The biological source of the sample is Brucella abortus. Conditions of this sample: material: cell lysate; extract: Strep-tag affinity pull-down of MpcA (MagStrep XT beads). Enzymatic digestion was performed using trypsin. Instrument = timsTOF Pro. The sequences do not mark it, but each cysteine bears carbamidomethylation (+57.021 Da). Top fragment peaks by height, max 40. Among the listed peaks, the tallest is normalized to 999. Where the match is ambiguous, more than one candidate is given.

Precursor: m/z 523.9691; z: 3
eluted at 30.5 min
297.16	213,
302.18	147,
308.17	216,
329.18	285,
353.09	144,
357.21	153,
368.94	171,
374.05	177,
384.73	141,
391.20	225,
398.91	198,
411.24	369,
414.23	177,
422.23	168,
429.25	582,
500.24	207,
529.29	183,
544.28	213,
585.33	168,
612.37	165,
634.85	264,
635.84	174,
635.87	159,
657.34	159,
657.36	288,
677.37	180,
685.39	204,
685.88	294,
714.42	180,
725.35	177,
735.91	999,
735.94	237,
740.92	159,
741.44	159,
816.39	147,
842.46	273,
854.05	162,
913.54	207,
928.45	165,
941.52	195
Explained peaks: y4+ at 429.25, y5+ +D at 544.28, y6+ +L at 657.36, y6++ at 329.18, y11++ at 585.33, y12++ +T at 635.84, y13++ +V at 685.39, y14++ +T at 735.91, b9+ at 913.54, y4-H2O+ at 411.24
Best candidate: VTVTLKN(deam)GVLDPQGK (prob. 95%)
Mods: deamidation on N7; Molecular formula: C69H120N18O23; Calculated mass: 1568.8774 Da; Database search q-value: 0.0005; Protein: Phosphoribosylformylglycinamidine synthase subunit PurS (purS, Q57DR4); Residues whose order the peaks leave open: L5-V9, P12-K15